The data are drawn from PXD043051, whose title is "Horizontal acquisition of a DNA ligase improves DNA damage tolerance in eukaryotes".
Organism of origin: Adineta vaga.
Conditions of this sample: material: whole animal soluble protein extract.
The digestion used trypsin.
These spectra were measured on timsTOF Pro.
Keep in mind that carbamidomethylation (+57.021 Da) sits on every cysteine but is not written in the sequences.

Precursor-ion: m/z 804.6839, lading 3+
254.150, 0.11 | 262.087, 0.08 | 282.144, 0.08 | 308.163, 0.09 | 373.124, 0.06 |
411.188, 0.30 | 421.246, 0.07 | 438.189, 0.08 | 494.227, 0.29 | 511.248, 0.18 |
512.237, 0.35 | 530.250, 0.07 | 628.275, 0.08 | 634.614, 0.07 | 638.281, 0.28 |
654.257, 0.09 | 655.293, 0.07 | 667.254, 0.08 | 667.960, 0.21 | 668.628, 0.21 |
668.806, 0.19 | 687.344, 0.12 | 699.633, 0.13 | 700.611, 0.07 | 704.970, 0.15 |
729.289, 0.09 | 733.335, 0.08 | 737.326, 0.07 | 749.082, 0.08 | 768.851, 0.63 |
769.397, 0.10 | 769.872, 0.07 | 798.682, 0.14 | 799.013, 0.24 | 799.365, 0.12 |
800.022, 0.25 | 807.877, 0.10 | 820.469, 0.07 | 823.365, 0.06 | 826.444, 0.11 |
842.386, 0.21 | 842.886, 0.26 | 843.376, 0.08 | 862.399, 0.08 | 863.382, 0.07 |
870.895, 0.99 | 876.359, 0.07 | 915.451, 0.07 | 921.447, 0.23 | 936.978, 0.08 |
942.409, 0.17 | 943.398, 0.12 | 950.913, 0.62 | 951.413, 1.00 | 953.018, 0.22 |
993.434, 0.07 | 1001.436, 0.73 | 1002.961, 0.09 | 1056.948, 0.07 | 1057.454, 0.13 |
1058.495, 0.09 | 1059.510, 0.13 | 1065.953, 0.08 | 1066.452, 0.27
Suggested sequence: [Gln->pyro-Glu]-QGLETCGFAEFMHSFHMLMR
P(correct): 99%
Formula: C106H154N28O29S4 | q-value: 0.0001 | Precursor neutral mass: 2411.030 Da | Residues whose order the peaks leave open: Q1-L3, F11-M12, S14-F15, H16-R20
Marked peaks: 687.34 -> y5, 921.45 -> y7, 1058.50 -> y8, 668.81 -> y10(2+), 733.34 -> y11(2+), 768.85 -> y12(2+), 842.39 -> y13(2+), 870.90 -> y14(2+), 950.91 -> y15(2+), 1001.44 -> y16(2+), 1065.95 -> y17(2+), 282.14 -> b3, 411.19 -> b4, 512.24 -> b5, 729.29 -> b7, 876.36 -> b8, 1056.95 -> y17-H2O(2+), 1057.45 -> y17-NH3(2+), 494.23 -> b5-H2O, 654.26 -> b6-H2O, 254.15 -> a3, 798.68 -> p-H2O(3+), 799.01 -> p-NH3(3+), 262.09 -> internal-TC, 842.89 -> y13(2+) isotope, 951.41 -> y15(2+) isotope